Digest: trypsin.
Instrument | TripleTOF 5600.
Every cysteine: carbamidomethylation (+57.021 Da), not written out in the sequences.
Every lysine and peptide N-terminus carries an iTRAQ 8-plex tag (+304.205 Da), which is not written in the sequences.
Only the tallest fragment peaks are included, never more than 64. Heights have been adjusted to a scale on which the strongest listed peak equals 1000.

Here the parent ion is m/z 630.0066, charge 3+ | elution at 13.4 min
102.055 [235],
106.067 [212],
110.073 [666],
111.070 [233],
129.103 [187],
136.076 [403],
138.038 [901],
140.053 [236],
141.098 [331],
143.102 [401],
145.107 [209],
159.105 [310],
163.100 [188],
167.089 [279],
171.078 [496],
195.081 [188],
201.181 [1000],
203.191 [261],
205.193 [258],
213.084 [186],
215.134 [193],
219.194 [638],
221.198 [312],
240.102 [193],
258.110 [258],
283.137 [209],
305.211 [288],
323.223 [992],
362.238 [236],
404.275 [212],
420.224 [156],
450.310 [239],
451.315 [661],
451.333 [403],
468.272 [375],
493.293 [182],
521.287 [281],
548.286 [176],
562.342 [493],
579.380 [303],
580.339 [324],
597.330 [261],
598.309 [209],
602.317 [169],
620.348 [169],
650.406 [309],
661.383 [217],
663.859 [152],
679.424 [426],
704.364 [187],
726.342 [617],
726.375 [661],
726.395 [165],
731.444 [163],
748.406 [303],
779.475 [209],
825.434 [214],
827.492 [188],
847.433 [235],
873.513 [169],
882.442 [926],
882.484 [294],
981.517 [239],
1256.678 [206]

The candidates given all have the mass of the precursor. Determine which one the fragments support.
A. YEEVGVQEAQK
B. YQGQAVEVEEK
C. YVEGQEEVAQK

Candidate A.

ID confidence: very high, 99%
Marked peaks:
  451.315 y1
  579.380 y2
  650.406 y3
  468.272 b1
  597.330 b2
  726.375 b3
  825.434 b4
  882.442 b5
  981.517 b6
  562.342 y2-NH3
  102.055 imm(E)
  136.076 imm(Y)
  305.211 tag ion